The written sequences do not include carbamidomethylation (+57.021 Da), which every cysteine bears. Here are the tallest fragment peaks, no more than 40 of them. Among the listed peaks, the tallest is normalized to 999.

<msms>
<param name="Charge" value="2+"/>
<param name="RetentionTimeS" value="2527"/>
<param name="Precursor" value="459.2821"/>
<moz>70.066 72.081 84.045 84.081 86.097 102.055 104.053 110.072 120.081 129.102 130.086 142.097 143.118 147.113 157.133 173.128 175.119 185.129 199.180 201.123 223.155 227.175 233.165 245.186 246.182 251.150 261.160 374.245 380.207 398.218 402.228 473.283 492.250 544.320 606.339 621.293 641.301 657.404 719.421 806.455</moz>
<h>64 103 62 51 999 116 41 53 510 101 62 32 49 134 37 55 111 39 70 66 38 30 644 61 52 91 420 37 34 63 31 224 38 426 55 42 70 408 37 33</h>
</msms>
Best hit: FLIAGLQR
Posterior probability: 98%
Modifications: none | Formula: C43H72N12O10 | Monoisotopic mass: 916.5494 Da | Backbone bonds with an ion: 4 of 7 | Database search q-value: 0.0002 | Protein: Saposin B-type domain-containing protein (PSYICH_LOCUS11030, A0A9P0D3A0) | Organism: Psylliodes chrysocephalus | Precursor neutral mass: 916.550 Da | Residues the ladder does not order: F1-L2, G5-Q7
Interpreted peaks:
Q-NH3 immonium 84.045
L/I immonium 86.097
F immonium 120.081
int IA-CO 157.133
y(1) 175.119
int IA 185.129
int LI-CO 199.180
int LI 227.175
a(2) 233.165
b(2) 261.160
b(3) 374.245
y(4) 473.283
y(5) 544.320
y(6) 657.404

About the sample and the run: The sample derives from Psylliodes chrysocephalus. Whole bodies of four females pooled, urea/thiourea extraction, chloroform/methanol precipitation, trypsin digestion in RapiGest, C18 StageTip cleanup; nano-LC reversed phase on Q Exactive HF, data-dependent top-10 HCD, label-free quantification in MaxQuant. Digest: trypsin. The technique used to fragment the peptides was HCD.